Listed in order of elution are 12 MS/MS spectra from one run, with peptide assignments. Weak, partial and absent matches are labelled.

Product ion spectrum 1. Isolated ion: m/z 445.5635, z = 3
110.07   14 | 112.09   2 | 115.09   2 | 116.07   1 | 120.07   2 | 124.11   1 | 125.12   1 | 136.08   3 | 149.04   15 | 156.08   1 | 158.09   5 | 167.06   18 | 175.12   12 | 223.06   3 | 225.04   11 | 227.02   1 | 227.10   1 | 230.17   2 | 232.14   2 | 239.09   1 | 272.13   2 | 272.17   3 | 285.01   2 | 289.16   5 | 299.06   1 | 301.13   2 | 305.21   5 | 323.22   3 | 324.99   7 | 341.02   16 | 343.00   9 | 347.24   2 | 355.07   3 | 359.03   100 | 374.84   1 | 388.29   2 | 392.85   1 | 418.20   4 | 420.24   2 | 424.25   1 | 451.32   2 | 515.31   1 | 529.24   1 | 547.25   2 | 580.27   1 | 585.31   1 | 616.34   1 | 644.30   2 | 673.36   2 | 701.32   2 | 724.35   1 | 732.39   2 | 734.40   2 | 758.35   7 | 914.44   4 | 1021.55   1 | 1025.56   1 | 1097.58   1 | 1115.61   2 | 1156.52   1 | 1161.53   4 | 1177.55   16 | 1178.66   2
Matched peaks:
175.12: y1+
232.14: y2+
289.16: y3+
418.20: y4+
547.25: y5+
644.30: y6+
701.32: y7+
758.35: y8+
914.44: y9+
420.24: b1+
158.09: y1-NH3+
272.13: y3-NH3+
529.24: y5-H2O+
616.34: b3-NH3+
673.36: b4-NH3+
112.09: imm R-NH3
305.21: cleaved tag
Candidate: (+304.21)-DRGGPEEGGR at M+1
Match probability: 99%
Modifications: a TMTpro tag on the N-terminus; Elemental formula: C47[13C]7H89N17[15N]2O20; Bonds covered: 9 of 9; Protein: Nuclear receptor coactivator 5 (Ncoa5, Q91W39); Observed mass: 1333.669 Da (M+1 peak)

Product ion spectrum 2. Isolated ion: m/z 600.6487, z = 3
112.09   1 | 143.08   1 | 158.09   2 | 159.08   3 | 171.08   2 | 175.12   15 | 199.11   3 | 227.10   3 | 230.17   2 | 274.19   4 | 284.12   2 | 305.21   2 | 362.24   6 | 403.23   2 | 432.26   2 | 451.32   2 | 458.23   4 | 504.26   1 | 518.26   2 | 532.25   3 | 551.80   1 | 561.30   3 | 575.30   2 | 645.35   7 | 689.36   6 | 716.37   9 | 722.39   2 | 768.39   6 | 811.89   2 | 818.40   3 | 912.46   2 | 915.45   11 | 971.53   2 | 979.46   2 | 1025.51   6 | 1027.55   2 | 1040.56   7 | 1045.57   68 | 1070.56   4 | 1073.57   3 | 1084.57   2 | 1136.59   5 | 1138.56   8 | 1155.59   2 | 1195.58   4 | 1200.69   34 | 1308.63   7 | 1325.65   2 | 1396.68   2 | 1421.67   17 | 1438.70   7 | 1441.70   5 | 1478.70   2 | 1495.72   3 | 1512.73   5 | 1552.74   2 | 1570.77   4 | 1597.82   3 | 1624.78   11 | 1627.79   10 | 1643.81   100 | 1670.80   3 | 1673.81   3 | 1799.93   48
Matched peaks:
175.12: y1+
432.26: y4+
716.37: y7+
1155.59: y11+
1325.65: y13+
1438.70: y14+
362.24: b1+
645.35: b4+
1084.57: b8+
1512.73: b13+
158.09: y1-NH3+
912.46: y9-NH3+
1025.51: y10-NH3+
1138.56: y11-NH3+
1195.58: y12-NH3+
1308.63: y13-NH3+
1421.67: y14-NH3+
1799.93: p+
284.12: int P(+15.99)P(+15.99)G
112.09: imm R-NH3
305.21: cleaved tag
Candidate: (+304.21)-GP(+15.99)P(+15.99)GP(+15.99)P(+15.99)GRP(+15.99)GNSGIR
Match probability: 75%
Other contenders: anything else [25%]
Observed mass: 1798.924 Da

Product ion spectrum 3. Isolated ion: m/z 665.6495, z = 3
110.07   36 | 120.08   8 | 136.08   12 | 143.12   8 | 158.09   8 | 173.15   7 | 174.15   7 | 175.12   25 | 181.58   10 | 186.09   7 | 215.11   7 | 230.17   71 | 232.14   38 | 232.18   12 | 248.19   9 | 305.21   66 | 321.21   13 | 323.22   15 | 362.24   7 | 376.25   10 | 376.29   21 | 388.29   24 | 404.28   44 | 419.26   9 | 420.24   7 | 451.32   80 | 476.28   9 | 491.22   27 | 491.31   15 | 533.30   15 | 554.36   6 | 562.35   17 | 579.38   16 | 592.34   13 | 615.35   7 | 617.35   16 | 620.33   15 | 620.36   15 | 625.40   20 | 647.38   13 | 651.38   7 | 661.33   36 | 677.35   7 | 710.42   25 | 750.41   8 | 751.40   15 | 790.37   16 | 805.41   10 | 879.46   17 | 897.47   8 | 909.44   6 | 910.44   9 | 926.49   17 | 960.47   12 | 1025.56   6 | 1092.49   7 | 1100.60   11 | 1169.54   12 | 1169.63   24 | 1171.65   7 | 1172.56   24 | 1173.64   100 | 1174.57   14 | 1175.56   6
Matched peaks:
175.12: y1+
232.14: y2+
491.22: y5+
661.33: y7+
790.37: y8+
960.47: y10+
362.24: b1+
419.26: b2+
476.28: b3+
533.30: b4+
620.33: b5+
677.35: b6+
805.41: b7+
1092.49: b10+
158.09: y1-NH3+
215.11: y2-NH3+
592.34: a5+
305.21: cleaved tag
Candidate: (+304.21)-GGGGSGQDN(+0.98)GLEGLGSDGR
Match probability: 90%
Modifications: a TMTpro tag on the N-terminus and deamidation on N9; Elemental formula: C72[13C]7H128N24[15N]2O34; Bonds covered: 14 of 18; Protein: U1 small nuclear ribonucleoprotein 70 kDa (Snrnp70, Q62376); Observed mass: 1993.927 Da

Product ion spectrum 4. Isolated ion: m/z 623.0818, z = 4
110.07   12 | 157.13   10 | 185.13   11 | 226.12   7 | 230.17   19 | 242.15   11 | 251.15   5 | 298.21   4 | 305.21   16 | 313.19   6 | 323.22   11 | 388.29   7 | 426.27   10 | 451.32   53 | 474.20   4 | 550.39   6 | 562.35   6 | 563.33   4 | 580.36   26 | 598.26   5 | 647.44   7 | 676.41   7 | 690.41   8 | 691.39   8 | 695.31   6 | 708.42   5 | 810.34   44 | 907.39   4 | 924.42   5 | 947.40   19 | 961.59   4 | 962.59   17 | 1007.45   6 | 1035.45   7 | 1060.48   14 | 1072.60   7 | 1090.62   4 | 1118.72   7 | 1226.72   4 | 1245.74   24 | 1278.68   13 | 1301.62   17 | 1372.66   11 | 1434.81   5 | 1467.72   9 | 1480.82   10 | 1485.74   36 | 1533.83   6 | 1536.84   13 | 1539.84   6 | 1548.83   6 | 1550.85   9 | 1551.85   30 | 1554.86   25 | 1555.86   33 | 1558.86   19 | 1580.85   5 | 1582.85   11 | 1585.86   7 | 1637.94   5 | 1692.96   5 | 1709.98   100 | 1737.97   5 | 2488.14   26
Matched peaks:
451.32: y1+
580.36: y2+
708.42: y3+
185.13: b2+
298.21: b3+
426.27: b4+
676.41: b6+
1485.74: b13+
562.35: y2-H2O+
563.33: y2-NH3+
690.41: y3-H2O+
691.39: y3-NH3+
157.13: a2+
313.19: int ALQ
695.31: int PDRNPD
110.07: imm H
305.21: cleaved tag
Candidate: LALQLHPDRNPDDPQAQEK(+304.21)
Match probability: 90%
Modifications: a TMTpro tag on K19; Elemental formula: C101[13C]7H174N30[15N]2O35; Bonds covered: 8 of 18; Protein: DnaJ homolog subfamily B member 11 (Dnajb11, Q99KV1); Observed mass: 2488.298 Da

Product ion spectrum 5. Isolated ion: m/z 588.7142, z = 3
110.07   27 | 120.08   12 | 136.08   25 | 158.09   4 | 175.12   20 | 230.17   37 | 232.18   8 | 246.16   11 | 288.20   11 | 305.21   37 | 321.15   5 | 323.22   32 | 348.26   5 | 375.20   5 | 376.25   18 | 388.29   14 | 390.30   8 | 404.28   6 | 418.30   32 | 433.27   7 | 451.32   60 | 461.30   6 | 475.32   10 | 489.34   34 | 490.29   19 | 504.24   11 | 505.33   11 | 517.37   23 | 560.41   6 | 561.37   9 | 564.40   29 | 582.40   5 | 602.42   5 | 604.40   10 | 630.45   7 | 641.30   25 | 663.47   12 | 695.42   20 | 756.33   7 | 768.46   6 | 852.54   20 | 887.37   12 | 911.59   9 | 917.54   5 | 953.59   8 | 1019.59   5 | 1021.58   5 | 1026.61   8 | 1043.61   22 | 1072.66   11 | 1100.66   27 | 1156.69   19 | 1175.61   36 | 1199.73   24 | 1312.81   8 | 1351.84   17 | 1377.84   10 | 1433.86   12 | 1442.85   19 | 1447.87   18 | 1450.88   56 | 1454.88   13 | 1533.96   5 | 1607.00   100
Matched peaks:
451.32: y1+
564.40: y2+
663.47: y3+
911.59: y5+
1026.61: y6+
852.54: b2+
953.59: b3+
1100.66: b4+
1199.73: b5+
1312.81: b6+
1072.66: a4+
120.08: imm F
305.21: cleaved tag
Candidate: (+304.21)-K(+304.21)DTFVLK(+304.21) at M+1
Match probability: 99%
Modifications: a TMTpro tag on the N-terminus, a TMTpro tag on K1 and a TMTpro tag on K7; Elemental formula: C64[13C]21H142N12[15N]6O20; Bonds covered: 6 of 6; Protein: Rho GDP-dissociation inhibitor 2 (Arhgdib, Q61599); Observed mass: 1763.121 Da (M+1 peak)

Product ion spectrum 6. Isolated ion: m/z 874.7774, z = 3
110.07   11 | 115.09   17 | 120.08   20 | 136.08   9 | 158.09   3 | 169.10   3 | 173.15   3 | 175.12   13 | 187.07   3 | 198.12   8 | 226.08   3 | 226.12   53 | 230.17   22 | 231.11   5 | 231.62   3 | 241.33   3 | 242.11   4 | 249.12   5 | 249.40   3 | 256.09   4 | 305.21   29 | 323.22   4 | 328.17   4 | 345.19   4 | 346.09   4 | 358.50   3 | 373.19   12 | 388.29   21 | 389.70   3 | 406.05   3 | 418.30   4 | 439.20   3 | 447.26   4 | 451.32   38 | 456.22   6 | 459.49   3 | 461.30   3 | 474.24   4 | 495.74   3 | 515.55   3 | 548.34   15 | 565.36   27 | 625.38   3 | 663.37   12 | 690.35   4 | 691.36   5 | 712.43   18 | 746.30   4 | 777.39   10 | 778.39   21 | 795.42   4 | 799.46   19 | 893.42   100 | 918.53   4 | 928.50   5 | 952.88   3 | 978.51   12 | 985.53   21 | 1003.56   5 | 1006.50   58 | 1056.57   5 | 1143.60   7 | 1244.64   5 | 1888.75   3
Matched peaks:
451.32: y1+
565.36: y2+
712.43: y3+
799.46: y4+
928.50: y5+
985.53: y6+
1056.57: y7+
1143.60: y8+
1244.64: y9+
548.34: b2+
663.37: b3+
778.39: b4+
389.70: b4++
893.42: b5+
1006.50: b6+
978.51: a6+
187.07: int GE
198.12: int PQ-CO
226.12: int PQ
231.11: int FT-H2O
249.12: int FT
346.09: int DDD
373.19: int PQF
474.24: int PQFT
120.08: imm F
305.21: cleaved tag
Candidate: DK(+304.21)DDDLPQFTSAGESFNK(+304.21)
Match probability: 99%
Modifications: a TMTpro tag on K2 and a TMTpro tag on K18; Elemental formula: C102[13C]14H178N24[15N]4O40; Bonds covered: 14 of 17; Protein: Cytosol aminopeptidase (Lap3, Q9CPY7); Observed mass: 2621.310 Da

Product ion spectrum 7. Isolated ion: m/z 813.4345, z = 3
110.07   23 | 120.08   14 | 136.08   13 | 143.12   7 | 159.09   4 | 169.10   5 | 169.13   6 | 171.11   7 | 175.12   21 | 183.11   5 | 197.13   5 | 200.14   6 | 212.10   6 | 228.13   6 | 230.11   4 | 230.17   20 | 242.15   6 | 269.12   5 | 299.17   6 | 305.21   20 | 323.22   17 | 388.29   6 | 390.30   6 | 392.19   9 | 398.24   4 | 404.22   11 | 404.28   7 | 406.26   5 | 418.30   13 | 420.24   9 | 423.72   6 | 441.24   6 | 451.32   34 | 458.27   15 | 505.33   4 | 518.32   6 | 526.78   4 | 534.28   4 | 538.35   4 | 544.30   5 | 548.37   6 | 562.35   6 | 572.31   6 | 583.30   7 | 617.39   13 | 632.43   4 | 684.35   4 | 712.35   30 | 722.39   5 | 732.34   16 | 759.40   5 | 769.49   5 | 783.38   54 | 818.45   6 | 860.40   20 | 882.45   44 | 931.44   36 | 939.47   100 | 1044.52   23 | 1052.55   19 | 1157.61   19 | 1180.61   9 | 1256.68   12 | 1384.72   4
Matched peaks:
175.12: y1+
458.27: y4+
572.31: y5+
732.34: y6+
860.40: y7+
931.44: y8+
1044.52: y9+
1157.61: y10+
1256.68: y11+
1384.72: y12+
420.24: b1+
583.30: b2+
712.35: b3+
783.38: b4+
882.45: b5+
939.47: b6+
1052.55: b7+
1180.61: b8+
441.24: y4-NH3+
818.45: y15-H2O++
684.35: a3+
143.12: int AV-CO
171.11: int AV
200.14: int QV-CO
212.10: int NP
228.13: int QV
242.15: int IQ
299.17: int GIQ
398.24: int VGIQ
136.08: imm Y
305.21: cleaved tag
Candidate: (+304.21)-DYEAVGIQVLLAQC(+57.02)NPSVR at M+2
Match probability: 99%
Modifications: a TMTpro tag on the N-terminus and carbamidomethylation on C14; Elemental formula: C100[13C]7H175N27[15N]2O33S; Bonds covered: 16 of 18; Protein: Sulfate transporter (Slc26a2, Q62273); Observed mass: 2437.282 Da (M+2 peak)

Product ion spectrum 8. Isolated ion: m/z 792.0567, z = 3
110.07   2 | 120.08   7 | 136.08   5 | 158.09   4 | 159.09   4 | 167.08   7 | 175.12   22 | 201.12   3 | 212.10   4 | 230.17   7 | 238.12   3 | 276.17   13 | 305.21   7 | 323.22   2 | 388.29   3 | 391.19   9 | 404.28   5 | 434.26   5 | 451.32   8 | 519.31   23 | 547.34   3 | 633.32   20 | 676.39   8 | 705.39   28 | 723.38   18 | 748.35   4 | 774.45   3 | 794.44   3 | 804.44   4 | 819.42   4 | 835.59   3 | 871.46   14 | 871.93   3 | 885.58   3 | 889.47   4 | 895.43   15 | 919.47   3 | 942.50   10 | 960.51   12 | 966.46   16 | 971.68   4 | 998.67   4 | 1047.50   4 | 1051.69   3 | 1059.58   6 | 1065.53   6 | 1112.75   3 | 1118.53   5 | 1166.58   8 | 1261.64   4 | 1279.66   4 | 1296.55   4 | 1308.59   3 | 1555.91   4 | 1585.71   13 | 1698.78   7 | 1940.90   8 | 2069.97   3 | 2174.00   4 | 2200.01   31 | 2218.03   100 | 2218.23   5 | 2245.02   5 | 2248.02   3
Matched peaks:
175.12: y1+
391.19: y3+
633.32: y5+
748.35: y6+
1118.53: y9+
1698.78: y14+
1940.90: y16+
434.26: b1+
547.34: b2+
676.39: b3+
158.09: y1-NH3+
305.21: cleaved tag
Candidate: (+304.21)-ELETQISELQEDLESER + a sodium ion in place of a proton (+21.982 Da) (site open)
Match probability: 90%
Protein: Myosin-9 (Myh9, Q8VDD5); Observed mass: 2373.148 Da

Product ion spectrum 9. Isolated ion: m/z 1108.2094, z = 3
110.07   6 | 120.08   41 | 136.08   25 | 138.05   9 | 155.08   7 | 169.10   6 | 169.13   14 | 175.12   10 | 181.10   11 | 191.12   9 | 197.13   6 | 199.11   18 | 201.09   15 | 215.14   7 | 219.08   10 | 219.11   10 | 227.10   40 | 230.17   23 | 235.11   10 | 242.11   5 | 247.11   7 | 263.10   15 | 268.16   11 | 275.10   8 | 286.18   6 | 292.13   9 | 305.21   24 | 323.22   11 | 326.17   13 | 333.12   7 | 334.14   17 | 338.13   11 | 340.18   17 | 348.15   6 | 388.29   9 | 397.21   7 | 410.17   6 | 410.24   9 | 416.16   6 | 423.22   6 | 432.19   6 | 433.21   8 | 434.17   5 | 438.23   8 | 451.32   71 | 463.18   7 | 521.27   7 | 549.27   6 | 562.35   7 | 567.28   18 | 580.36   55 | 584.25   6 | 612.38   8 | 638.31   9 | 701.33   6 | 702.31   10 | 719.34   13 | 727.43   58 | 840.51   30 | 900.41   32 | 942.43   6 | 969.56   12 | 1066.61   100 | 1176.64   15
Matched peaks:
451.32: y1+
580.36: y2+
727.43: y3+
840.51: y4+
969.56: y5+
1066.61: y6+
286.18: b3+
433.21: b4+
719.34: b7+
562.35: y2-H2O+
169.10: b2-H2O+
268.16: b3-H2O+
701.33: b7-H2O+
702.31: b7-NH3+
942.43: b10-H2O+
155.08: int GP
169.13: int PV-CO
181.10: int TP-H2O
191.12: int AF-CO
197.13: int PV
199.11: int TP
201.09: int EA
219.08: int M(+15.99)A
219.11: int AF
227.10: int PE
235.11: int FD-CO
242.11: int PSG
263.10: int FD
292.13: int YQ
326.17: int PVE
333.12: int M(+15.99)AN
334.14: int SVM(+15.99)
340.18: int PEL
348.15: int EAF
397.21: int PVEA
410.17: int FDF
432.19: int VM(+15.99)AN
434.17: int M(+15.99)ANT
438.23: int PSGPV
463.18: int EAFD
567.28: int PSGPVE
120.08: imm F
136.08: imm Y
305.21: cleaved tag
Candidate: VSVM(+15.99)ANTPSGPVEAFDFAEYQPELFEK(+304.21)
Match probability: 90%
Modifications: oxidation on M4 and a TMTpro tag on K27; Elemental formula: C145[13C]7H225N31[15N]2O48S; Bonds covered: 9 of 26; Protein: Collagen alpha-3(VI) chain (Col6a3, E9PWQ3); Observed mass: 3321.606 Da

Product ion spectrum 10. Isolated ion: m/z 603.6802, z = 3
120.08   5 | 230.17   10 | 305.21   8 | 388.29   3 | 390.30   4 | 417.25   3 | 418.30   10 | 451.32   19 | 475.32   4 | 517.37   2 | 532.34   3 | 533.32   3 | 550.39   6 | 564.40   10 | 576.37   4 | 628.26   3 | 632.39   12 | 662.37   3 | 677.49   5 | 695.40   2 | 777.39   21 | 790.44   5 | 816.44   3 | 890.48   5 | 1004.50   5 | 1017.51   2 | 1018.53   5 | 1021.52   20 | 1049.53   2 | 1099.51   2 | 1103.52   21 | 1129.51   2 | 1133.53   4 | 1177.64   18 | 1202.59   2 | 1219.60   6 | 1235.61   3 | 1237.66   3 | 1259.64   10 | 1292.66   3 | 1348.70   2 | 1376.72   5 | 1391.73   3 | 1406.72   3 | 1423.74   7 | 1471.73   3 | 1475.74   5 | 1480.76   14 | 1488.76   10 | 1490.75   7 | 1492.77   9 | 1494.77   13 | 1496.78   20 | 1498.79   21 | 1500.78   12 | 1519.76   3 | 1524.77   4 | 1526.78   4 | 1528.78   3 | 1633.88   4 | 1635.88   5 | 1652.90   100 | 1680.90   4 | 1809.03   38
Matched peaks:
451.32: y1+
550.39: y2+
816.44: y4+
1177.64: y7+
1292.66: y8+
1391.73: y9+
418.30: b1+
517.37: b2+
632.39: b3+
1259.64: b8+
390.30: a1+
1809.03: p+
120.08: imm F
305.21: cleaved tag
Candidate: (+304.21)-LVDTFLEDVK(+304.21), carrying a sodium ion in place of a proton (+21.982 Da) at an undetermined site
Match probability: 90%
Protein: Alpha-1-antiproteinase (SERPINA1, P34955); Observed mass: 1808.019 Da

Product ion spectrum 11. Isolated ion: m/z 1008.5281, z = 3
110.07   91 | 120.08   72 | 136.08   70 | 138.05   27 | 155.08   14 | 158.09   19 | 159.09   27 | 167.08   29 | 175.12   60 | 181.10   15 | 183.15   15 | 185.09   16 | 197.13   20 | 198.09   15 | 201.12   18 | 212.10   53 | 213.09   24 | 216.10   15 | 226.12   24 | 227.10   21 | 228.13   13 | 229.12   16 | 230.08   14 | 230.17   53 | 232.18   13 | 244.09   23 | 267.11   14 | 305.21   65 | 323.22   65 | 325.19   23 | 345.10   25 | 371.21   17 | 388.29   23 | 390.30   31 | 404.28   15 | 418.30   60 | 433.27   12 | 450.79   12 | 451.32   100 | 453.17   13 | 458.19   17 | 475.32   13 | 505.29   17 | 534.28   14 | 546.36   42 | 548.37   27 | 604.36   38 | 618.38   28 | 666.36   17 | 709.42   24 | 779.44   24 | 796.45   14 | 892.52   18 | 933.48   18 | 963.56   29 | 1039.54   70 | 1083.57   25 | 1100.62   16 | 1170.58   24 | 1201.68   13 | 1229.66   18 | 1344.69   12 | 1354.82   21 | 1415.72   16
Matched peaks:
175.12: y1+
666.36: y6+
779.44: y7+
892.52: y8+
963.56: y9+
1100.62: y10+
1229.66: y11+
1344.69: y12+
1415.72: y13+
418.30: b1+
546.36: b2+
709.42: b3+
796.45: b4+
1039.54: b6+
1170.58: b7+
158.09: y1-NH3+
390.30: a1+
325.19: int PNL
453.17: int ADEH
110.07: imm H
136.08: imm Y
305.21: cleaved tag
Candidate: (+304.21)-LQYSQDMPNLLADEHALIASYVAR at M+1
Match probability: 99%
Modifications: a TMTpro tag on the N-terminus; Elemental formula: C128[13C]7H213N33[15N]2O41S; Bonds covered: 15 of 23; Protein: Dystrobrevin beta (Dtnb, O70585); Observed mass: 3022.562 Da (M+1 peak)

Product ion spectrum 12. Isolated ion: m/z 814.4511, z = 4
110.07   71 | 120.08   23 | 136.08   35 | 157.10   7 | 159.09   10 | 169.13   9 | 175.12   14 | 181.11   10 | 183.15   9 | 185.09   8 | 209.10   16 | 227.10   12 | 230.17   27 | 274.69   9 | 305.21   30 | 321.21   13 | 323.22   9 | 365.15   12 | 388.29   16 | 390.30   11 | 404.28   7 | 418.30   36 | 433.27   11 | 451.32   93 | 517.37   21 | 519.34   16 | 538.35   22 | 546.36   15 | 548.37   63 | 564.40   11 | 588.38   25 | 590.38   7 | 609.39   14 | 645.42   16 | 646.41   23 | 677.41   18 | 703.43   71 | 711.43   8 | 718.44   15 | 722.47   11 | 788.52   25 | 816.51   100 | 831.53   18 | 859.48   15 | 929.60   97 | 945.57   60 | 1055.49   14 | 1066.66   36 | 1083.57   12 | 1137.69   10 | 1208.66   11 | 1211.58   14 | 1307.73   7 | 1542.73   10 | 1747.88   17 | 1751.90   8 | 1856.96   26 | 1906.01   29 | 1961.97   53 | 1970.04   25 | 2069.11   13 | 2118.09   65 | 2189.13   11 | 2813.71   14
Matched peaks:
451.32: y1+
548.37: y2+
274.69: y2++
711.43: y3+
2118.09: y16+
2189.13: y17+
418.30: b1+
517.37: b2+
646.41: b3+
703.43: b4+
816.51: b5+
929.60: b6+
1066.66: b7+
1137.69: b8+
1856.96: b15+
1970.04: b16+
2069.11: b17+
390.30: a1+
788.52: a5+
181.11: int HA-CO
209.10: int HA
110.07: imm H
136.08: imm Y
159.09: imm W
305.21: cleaved tag
Candidate: (+304.21)-LVEGILHAPDAGWGNLVYVVNYPK(+304.21) + a sodium ion in place of a proton (+21.982 Da) (site open)
Match probability: 90%
Protein: TAR DNA-binding protein 43 (Tardbp, Q921F2); Observed mass: 3253.775 Da

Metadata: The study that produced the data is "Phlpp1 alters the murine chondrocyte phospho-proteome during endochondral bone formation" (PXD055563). The biological source of the sample is Mus musculus. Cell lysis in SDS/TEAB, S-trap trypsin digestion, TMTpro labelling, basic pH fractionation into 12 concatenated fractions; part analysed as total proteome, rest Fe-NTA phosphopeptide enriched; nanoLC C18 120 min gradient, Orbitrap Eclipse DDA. Sample conditions: material: chondrocytes; extract: total protein (unenriched); fraction: 06. Proteolysis was carried out with trypsin.